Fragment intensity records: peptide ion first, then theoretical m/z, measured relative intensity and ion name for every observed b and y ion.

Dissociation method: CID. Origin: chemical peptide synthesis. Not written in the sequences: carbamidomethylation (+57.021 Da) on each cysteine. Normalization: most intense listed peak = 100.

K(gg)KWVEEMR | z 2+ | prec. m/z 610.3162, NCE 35
1045.514;5 = b7
977.487;13 = y7
914.473;28 = b6
849.392;100 = y6
785.430;9 = b5
663.313;33 = y5
656.388;10 = b4
564.245;26 = y4
557.319;23 = b3
523.260;3 = b7++
489.247;9 = y7++
457.740;2 = b6++
435.202;17 = y3
425.200;4 = y6++
371.240;37 = b2
332.160;1 = y5++
306.159;37 = y2
175.119;2 = y1

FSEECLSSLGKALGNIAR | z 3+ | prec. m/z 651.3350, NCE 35
1053.456;1 = b9
902.965;47 = y17++
899.542;3 = y9
889.443;2 = b17++
859.449;100 = y16++
853.340;3 = b7
842.521;2 = y8
794.927;49 = y15++
766.308;5 = b6
740.361;3 = b14++
730.406;43 = y14++
714.426;14 = y7
711.850;11 = b13++
655.308;1 = b12++
643.389;28 = y6
619.790;8 = b11++
593.849;34 = y12++
550.333;12 = y11++
530.305;42 = y5
506.817;6 = y10++
493.193;7 = b4
473.283;11 = y4
450.275;10 = y9++
421.764;3 = y8++
364.150;3 = b3
359.240;2 = y3
357.716;4 = y7++
322.198;2 = y6++
246.156;2 = y2
235.108;8 = b2

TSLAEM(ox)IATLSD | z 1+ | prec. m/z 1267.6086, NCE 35
1134.571;38 = b11
1079.529;5 = y10
1047.539;100 = b10
966.445;5 = y9
934.455;27 = b9
895.408;2 = y8
833.407;12 = b8
766.365;5 = y7
762.370;12 = b7
649.286;5 = b6

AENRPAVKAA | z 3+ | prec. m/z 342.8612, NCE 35
556.345;3 = y6
478.270;18 = y9++
471.231;2 = b4
469.264;3 = b9++
459.293;1 = y5
413.748;100 = y8++
388.255;1 = y4
369.698;2 = b7++
356.727;2 = y7++
320.164;2 = b6++
284.646;1 = b5++
278.676;4 = y6++
236.119;5 = b4++
201.087;20 = b2

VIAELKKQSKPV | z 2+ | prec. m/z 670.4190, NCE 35
1127.678;10 = y10
1125.699;58 = b10
1056.641;4 = y9
997.604;10 = b9
927.599;11 = y8
910.572;10 = b8
814.515;15 = y7
782.513;10 = b7
686.420;11 = y6
654.419;4 = b6
620.885;20 = y11++
611.880;17 = b11++
564.343;33 = y10++
563.353;100 = b10++
558.325;6 = y5
528.824;1 = y9++
526.324;7 = b5
499.306;1 = b9++
455.790;17 = b8++
430.266;3 = y4
413.239;11 = b4
407.761;3 = y7++
343.713;2 = y6++
343.234;3 = y3
284.197;3 = b3
215.139;31 = y2
213.160;2 = b2

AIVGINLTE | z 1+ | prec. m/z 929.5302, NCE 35
782.477;63 = b8
745.409;55 = y7
681.429;100 = b7
646.341;22 = y6
589.319;3 = y5
568.345;28 = b6
476.235;10 = y4
454.302;17 = b5
341.218;8 = b4

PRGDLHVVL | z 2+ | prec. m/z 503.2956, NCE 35
775.421;11 = b7
676.353;10 = b6
580.382;4 = y5
539.294;2 = b5
467.298;1 = y4
437.748;99 = b8++
426.210;9 = b4
388.214;100 = b7++
338.680;41 = b6++
330.239;1 = y3
231.170;5 = y2

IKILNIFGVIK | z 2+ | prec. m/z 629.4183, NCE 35
1111.724;12 = b10
1016.650;100 = y9
998.640;12 = b9
903.566;55 = y8
899.571;2 = b8
842.550;5 = b7
790.482;34 = y7
695.481;6 = b6
676.439;10 = y6
582.397;3 = b5
572.876;52 = y10++
563.355;17 = y5
556.366;3 = b10++
508.829;6 = y9++
499.823;1 = b9++
468.354;9 = b4
452.287;3 = y8++
416.287;9 = y4
359.265;3 = y3
355.270;18 = b3
338.723;1 = y6++
260.197;7 = y2
242.186;20 = b2

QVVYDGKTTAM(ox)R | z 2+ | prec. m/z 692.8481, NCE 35
1210.577;4 = b11
1157.562;46 = y10
1058.494;73 = y9
895.430;42 = y8
891.457;8 = b8
790.409;4 = b7
780.403;88 = y7
723.382;12 = y6
662.314;19 = b6
628.819;19 = y11++
605.792;8 = b11++
605.293;19 = b5
595.287;46 = y5
579.285;100 = y10++
532.275;8 = b10++
529.750;27 = y9++
494.239;12 = y4
490.266;8 = b4
448.219;15 = y8++
393.191;8 = y3
390.705;12 = y7++
327.203;23 = b3
322.154;4 = y2